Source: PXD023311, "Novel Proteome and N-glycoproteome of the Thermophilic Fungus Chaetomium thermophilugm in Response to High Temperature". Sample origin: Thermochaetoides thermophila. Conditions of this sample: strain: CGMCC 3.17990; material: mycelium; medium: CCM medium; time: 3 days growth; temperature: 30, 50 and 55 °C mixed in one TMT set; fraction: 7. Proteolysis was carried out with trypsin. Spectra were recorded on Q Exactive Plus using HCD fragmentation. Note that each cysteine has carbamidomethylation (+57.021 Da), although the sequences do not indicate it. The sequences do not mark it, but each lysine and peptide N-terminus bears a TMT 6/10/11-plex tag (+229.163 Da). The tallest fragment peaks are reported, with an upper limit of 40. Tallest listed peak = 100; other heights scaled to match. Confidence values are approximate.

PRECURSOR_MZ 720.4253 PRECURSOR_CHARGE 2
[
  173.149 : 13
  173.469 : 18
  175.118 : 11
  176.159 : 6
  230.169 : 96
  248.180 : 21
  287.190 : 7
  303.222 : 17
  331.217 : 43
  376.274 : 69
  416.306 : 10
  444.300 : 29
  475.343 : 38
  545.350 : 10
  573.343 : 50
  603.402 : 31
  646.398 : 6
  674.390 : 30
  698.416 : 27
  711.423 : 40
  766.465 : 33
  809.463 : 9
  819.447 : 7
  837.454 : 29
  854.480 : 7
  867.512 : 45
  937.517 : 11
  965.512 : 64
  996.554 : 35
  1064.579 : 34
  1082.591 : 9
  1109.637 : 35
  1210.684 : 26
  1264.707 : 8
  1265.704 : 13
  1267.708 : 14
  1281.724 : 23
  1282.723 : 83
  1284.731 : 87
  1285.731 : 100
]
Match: TLETYQVK (0.99)
PTMs: only the fixed ones | Formula: C60[13C]8H112N12[15N]2O19 | Explained intensity: 62% | Backbone bonds with an ion: 7 of 7 | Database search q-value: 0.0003 | Organism: Chaetomium thermophilum | Precursor neutral mass: 1438.836 Da | Stretches of unproven order: none
Assignments: 376.274 -> y1 +K | 475.343 -> y2 +V | 603.402 -> y3 +Q | 766.465 -> y4 +Y | 867.512 -> y5 +T | 996.554 -> y6 +E | 1109.637 -> y7 +L | 331.217 -> b1 +T | 444.300 -> b2 +L | 573.343 -> b3 +E | 674.390 -> b4 +T | 837.454 -> b5 +Y | 965.512 -> b6 +Q | 1064.579 -> b7 +V | 819.447 -> b5-H2O | 303.222 -> a1 | 416.306 -> a2 | 545.350 -> a3 | 646.398 -> a4 | 809.463 -> a5 | 937.517 -> a6 | 711.423 -> parent-H2O^2 | 230.169 -> intact tag